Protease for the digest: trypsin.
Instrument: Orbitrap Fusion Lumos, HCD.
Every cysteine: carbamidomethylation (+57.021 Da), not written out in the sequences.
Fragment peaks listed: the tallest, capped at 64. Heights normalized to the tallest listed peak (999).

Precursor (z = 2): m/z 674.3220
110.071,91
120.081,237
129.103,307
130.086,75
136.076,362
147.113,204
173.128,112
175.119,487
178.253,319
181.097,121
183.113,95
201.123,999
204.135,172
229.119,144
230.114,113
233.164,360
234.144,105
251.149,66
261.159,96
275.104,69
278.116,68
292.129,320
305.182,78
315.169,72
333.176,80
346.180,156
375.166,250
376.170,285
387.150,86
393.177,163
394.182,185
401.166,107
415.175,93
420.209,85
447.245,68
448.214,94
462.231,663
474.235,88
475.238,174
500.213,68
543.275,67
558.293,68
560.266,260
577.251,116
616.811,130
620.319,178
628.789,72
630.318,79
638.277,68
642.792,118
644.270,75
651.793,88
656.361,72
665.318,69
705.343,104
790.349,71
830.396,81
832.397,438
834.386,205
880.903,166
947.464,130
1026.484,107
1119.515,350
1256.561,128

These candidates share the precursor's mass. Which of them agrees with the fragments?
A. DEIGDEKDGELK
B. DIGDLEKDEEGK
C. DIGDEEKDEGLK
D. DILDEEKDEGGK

The answer is B, DIGDLEKDEEGK.

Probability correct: 0.90
Identified fragments: 129.10 = y1-H2O, 130.09 = y1-NH3, 147.11 = y1, 201.12 = a2, 204.14 = y2, 229.12 = b2, 315.17 = y3-H2O, 333.18 = y3, 401.17 = b4, 474.24 = y8++, 560.27 = y10++, 577.25 = y5, 616.81 = y11++, 665.32 = parent-H2O++, 705.34 = y6, 834.39 = y7, 947.46 = y8, 1119.52 = y10